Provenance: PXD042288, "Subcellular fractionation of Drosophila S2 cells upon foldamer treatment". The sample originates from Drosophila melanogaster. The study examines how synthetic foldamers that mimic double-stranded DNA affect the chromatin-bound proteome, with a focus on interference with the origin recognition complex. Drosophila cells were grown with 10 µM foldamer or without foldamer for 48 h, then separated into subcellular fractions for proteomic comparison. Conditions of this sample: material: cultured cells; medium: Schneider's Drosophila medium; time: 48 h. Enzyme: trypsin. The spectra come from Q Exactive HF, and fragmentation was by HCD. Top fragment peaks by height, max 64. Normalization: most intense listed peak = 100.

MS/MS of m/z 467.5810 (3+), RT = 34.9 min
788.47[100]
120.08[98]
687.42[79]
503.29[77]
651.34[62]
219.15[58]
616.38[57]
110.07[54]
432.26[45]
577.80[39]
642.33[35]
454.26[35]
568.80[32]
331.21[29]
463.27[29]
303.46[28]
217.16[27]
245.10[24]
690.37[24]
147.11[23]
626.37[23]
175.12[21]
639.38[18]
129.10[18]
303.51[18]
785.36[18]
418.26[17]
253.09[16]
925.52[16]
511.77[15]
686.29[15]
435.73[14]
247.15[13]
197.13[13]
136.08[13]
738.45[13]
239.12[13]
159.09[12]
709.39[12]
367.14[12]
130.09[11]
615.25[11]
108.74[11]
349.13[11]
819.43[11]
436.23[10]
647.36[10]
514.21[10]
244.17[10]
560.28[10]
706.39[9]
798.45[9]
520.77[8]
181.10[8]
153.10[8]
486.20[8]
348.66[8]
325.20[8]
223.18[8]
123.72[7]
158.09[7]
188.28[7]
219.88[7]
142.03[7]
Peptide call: VFNDHTALATGVR
Probability correct: 99%
Could also be: n/a
Modifications: none
Chemical formula: C61H97N19O19
Error: +0.3 ppm
Bond coverage: 11 of 12
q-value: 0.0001
Source protein: Pre-mRNA-processing factor 19 (Prp19, Q7KLW9)
Species: Drosophila melanogaster
Order taken from the database: G11-V12
Assignments: immonium H (110.07), immonium F (120.08), y1-NH3 (158.09), y1 (175.12), a2 (219.15), int HT (239.12), b2 (247.15), int DH (253.09), y3 (331.21), b6-H2O++ (348.66), int NDH (367.14), y4 (432.26), y9-H2O++ (454.26), y9++ (463.27), y5 (503.29), y10-H2O++ (511.77), int FNDH (514.21), y10++ (520.77), y11-H2O++ (568.80), y11++ (577.80), y6 (616.38), y12-H2O++ (642.33), y12++ (651.34), y7 (687.42), b7 (785.36), y8 (788.47), y9 (925.52)